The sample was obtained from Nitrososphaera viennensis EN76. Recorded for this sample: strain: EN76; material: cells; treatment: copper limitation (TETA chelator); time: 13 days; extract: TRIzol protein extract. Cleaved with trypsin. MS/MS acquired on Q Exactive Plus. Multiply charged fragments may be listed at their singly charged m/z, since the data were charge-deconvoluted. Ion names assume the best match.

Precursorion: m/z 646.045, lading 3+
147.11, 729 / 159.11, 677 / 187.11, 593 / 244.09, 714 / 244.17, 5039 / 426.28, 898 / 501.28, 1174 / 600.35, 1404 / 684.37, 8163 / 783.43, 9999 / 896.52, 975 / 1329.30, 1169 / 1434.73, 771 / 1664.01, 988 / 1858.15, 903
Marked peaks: 147.11 [y1 +K], 244.17 [y2 +P], 426.28 [b3 +(carb)-RLI], 684.37 [b5 +EE], 783.43 [b6 +V], 896.52 [b7 +I], 1434.73 [b12-17], 244.09 [QD internal]
Peptide: (carb)-RLIEEVIQDAQLKIPK
P(correct): 35%
Measured neutral mass: 1935.113 Da